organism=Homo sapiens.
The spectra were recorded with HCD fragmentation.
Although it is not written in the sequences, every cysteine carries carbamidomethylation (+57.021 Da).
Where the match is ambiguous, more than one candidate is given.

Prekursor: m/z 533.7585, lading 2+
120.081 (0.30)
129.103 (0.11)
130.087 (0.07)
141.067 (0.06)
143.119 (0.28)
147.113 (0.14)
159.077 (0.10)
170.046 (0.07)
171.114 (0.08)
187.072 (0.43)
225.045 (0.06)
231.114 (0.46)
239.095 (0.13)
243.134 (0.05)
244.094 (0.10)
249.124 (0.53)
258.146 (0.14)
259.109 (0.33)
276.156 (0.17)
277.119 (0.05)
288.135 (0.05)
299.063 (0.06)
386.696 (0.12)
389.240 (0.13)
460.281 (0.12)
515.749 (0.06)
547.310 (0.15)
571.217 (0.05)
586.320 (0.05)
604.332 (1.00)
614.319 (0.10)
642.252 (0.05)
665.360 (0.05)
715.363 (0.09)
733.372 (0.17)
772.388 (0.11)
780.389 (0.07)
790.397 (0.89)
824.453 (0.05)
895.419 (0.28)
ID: EFGEGSALEK
Posterior probability: 99%
Explained intensity: 74%
Bond coverage: 8 of 9
Measured neutral mass: 1065.502 Da
Fragment matches:
120.08 → imm F
129.10 → y1-H2O
130.09 → y1-NH3
141.07 → int. SA-H2O
147.11 → y1
159.08 → int. SA
187.07 → int. GE
243.13 → int. LE
244.09 → int. GEG
249.12 → a2
258.15 → y2-H2O
259.11 → b2-H2O
276.16 → y2
277.12 → b2
386.70 → y8-H2O²⁺
389.24 → y3
460.28 → y4
547.31 → y5
586.32 → y6-H2O
604.33 → y6
715.36 → y7-H2O
733.37 → y7
772.39 → y8-H2O
790.40 → y8